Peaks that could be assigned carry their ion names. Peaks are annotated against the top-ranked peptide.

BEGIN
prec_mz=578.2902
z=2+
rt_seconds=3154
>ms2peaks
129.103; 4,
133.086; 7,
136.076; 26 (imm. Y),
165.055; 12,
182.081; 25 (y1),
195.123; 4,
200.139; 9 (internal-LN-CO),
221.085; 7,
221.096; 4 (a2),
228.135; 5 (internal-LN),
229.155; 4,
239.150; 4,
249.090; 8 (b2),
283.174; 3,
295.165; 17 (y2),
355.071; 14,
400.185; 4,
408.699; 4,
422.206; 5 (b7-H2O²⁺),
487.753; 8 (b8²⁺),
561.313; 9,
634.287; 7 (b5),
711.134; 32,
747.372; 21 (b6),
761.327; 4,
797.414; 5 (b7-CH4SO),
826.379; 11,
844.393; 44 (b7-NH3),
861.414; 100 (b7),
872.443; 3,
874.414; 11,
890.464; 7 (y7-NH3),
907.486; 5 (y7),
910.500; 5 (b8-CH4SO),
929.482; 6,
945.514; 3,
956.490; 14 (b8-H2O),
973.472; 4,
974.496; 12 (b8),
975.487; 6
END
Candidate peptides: {"M(ox)TEKQLNLY": "99%"}
Modified residues: oxidation on M1
Elemental formula: C50H82N12O17S
Error: +1.5 ppm
Explained intensity: 68%
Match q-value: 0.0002
Organism: Homo sapiens
Stretches of unproven order: M1-T2, E3-Q5

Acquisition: Species of origin: Homo sapiens. Enzyme: none (no digestion step). Tandem mass spectra were obtained on Orbitrap Ascend.